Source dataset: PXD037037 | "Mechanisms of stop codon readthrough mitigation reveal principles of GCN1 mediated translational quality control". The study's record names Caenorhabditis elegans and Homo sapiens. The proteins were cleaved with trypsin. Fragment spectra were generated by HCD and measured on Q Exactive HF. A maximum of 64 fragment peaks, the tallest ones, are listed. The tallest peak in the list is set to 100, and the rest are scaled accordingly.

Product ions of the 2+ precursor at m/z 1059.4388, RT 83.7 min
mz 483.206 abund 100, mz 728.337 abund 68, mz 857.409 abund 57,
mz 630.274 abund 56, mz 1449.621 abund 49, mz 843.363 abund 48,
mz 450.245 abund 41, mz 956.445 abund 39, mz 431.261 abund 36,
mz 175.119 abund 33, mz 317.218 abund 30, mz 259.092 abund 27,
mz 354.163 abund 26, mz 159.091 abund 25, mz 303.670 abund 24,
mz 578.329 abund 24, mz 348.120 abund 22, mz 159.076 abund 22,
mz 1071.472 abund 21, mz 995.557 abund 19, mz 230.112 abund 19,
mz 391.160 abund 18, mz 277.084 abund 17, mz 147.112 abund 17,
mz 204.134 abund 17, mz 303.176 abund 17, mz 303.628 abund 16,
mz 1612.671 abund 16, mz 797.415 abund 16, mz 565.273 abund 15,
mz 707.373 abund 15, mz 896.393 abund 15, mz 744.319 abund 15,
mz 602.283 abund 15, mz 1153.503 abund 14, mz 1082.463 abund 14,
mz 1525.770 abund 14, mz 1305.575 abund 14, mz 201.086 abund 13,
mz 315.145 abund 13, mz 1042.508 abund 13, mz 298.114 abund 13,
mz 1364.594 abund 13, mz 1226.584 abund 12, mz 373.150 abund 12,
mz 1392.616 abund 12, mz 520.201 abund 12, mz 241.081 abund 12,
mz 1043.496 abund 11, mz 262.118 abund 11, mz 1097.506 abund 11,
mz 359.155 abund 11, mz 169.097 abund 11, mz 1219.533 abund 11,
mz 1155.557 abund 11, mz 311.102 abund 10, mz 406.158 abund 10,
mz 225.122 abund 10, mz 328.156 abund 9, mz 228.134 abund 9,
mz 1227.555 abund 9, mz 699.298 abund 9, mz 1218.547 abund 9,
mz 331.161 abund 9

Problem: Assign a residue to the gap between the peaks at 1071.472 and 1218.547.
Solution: The peaks are 147.075 apart, matching phenylalanine (F) with residue mass 147.068.

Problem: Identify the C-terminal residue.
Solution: Arginine, symbol R.

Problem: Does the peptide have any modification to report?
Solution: Yes, list oxidation on M5.

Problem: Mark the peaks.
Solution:
b2: 159.076
y1: 175.119
b3: 230.112
y2: 303.176
a4: 331.161
internal AEM[+15.9949]: 348.120
b4: 359.155
internal DFQ: 391.160
y3: 450.245
y4: 565.273
y5: 728.337
y6: 843.363
y7: 956.445
y8: 1071.472
y9: 1218.547
y10: 1305.575
y11: 1392.616
y12: 1449.621
y13: 1612.671

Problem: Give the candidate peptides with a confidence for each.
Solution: SAAEM[+15.9949]YGSSFDLDYDFQR
Confidence in the match: 0.99

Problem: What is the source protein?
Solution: Isoform C1 of Heterogeneous nuclear ribonucleoproteins C1/C2 (HNRNPC, P07910-2, Homo sapiens), residues 100 to 117.